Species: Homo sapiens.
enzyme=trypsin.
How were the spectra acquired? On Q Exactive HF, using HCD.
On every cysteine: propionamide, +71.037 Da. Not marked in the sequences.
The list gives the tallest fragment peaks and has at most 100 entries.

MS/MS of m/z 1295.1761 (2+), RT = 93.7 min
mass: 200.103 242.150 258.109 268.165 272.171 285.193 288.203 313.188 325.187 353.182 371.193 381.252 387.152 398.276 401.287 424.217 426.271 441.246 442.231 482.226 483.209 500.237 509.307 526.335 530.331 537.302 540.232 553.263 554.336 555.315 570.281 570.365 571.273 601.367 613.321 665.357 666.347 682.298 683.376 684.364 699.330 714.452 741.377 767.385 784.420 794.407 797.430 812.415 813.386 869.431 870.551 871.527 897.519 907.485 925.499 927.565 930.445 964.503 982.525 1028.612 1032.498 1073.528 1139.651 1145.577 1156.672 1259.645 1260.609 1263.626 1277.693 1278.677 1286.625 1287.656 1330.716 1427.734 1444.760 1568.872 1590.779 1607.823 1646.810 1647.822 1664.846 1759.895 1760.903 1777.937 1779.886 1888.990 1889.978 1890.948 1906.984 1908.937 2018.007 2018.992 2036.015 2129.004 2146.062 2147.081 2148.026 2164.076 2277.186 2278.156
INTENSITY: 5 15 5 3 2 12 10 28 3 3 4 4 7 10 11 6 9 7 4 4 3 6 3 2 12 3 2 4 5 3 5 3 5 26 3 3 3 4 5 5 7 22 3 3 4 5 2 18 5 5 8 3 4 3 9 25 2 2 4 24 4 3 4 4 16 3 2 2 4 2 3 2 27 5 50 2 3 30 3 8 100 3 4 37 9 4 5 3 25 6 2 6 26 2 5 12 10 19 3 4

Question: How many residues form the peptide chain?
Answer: It has 24 residues.

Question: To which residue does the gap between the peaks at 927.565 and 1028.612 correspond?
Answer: The distance between the peaks is 101.047, which fits the residue mass of threonine (T), 101.048.

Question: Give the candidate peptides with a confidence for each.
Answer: IGAAIQEELGYNCQTGGVIAEILR - 99%

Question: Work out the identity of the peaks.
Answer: int(GAA) (200.103) | b3+ (242.150) | int(QE) (258.109) | a4+ (285.193) | y2+ (288.203) | b4+ (313.188) | int(IQE-H2O) (353.182) | int(IQE) (371.193) | int(QEE) (387.152) | a5+ (398.276) | y3+ (401.287) | b5+ (426.271) | int(AIQE) (442.231) | int(IQEE) (500.237) | a6+ (526.335) | y4+ (530.331) | b6-NH3+ (537.302) | b6+ (554.336) | y5+ (601.367) | b7-H2O+ (665.357) | b7-NH3+ (666.347) | b7+ (683.376) | y6+ (714.452) | a8+ (784.420) | b8-H2O+ (794.407) | b8+ (812.415) | b9-H2O+ (907.485) | b9+ (925.499) | y9+ (927.565) | b10-H2O+ (964.503) | b10+ (982.525) | y10+ (1028.612) | y19-H2O++ (1073.528) | y11-NH3+ (1139.651) | b11+ (1145.577) | y11+ (1156.672) | y12+ (1330.716) | y13-NH3+ (1427.734) | y13+ (1444.760) | y14+ (1607.823) | y15-NH3+ (1647.822) | y15+ (1664.846) | y16-NH3+ (1760.903) | y16+ (1777.937) | y17+ (1906.984) | y18-H2O+ (2018.007) | y18-NH3+ (2018.992) | y18+ (2036.015) | y19-H2O+ (2146.062) | y19+ (2164.076)

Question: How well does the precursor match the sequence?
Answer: Referenced to the computed m/z of 1295.1707, the error is +4.2 ppm.

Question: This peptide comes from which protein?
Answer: Nucleolar protein 56 (NOP56, O00567), residues 100 to 123.